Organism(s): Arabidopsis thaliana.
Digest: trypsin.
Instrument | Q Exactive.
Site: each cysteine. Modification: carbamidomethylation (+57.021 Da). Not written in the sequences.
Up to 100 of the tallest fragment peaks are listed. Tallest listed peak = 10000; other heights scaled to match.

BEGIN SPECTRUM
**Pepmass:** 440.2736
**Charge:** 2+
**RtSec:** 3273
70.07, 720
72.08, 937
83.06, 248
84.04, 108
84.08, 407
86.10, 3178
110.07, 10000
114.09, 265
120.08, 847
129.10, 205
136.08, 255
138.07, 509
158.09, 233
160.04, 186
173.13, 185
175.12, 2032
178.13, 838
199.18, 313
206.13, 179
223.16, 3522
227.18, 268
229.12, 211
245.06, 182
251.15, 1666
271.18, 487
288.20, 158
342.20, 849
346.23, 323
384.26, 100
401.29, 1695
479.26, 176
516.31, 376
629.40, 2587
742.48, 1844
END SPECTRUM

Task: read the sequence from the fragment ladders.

Precursor m/z 440.2736, charge 2+, neutral mass 878.533 Da.

The y ladder begins at 19.018 (water plus a proton) and is read from the C-terminus:
y1 175.12: +156.10 = R
y2 288.20: +113.08 = L/I
y3 401.29: +113.09 = L/I
y4 516.31: +115.02 = D
y5 629.40: +113.09 = L/I
y6 742.48: +113.08 = L/I
Subtracting the last y ion from MH+: 137.06 = H

From a start of one proton (1.007), the b ions read from the N-terminal end:
b2 251.15: +250.14 = a mass that would fit H + L/I
b4 479.26: +228.11 = a mass that would fit D + L/I, or E + V, or M + P
MH+ - H2O - last b ion: 382.27 = a stretch that the mass alone does not identify

Match = HLLDLIR, mass (calc.) = 878.534 Da. Note that the steps do not separate L from I.

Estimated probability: 0.99
Assignments: 175.12 -> y1 +R, 288.20 -> y2 +I, 401.29 -> y3 +L, 516.31 -> y4 +D, 629.40 -> y5 +L, 742.48 -> y6 +L, 251.15 -> b2 +HL, 479.26 -> b4 +LD, 158.09 -> y1-NH3, 271.18 -> y2-NH3, 384.26 -> y3-NH3, 346.23 -> b3-H2O, 223.16 -> a2, 199.18 -> int LL-CO, 227.18 -> int LL, 229.12 -> int LD, 342.20 -> int LLD, 86.10 -> immonium L/I, 110.07 -> immonium H